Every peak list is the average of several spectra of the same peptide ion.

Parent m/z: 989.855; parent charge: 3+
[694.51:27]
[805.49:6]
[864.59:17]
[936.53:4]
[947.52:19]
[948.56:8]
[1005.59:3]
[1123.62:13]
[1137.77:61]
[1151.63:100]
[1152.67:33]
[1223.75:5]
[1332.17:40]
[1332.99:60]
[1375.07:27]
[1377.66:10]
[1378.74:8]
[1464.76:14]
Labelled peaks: 694.51 is y4, 805.49 is b6, 864.59 is y6, 947.52 is b8, 948.56 is b8 isotope, 1123.62 is a10, 1137.77 is b22++, 1151.63 is b10, 1152.67 is b10 isotope, 1377.66 is b12, 1378.74 is b12 isotope, 1464.76 is b13
Interpretation: [iTRAQ8plex]-SIDGGAAAGFPESPEAAAEAGLVSGK[iTRAQ8plex] (good)
Mods: an iTRAQ 8-plex tag on the N-terminus and an iTRAQ 8-plex tag on K26
Elemental formula: C115[13C]14H207N33[15N]2O44
Monoisotopic mass: 2966.5447 Da
Intensity explained: 70%
Bonds covered: 7 of 25
Source protein: Phospholipase D alpha 1 (PLDALPHA1, Q38882)
Protein's organism: Arabidopsis thaliana
Residues whose order the peaks leave open: S1-A6, G9-F10, P11-E12, P14-A20, G21-L22, V23-K26

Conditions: The sample is from Arabidopsis thaliana. For these spectra the fragmentation method was CID. Low-resolution MS/MS; allow 0.5 m/z on fragment masses.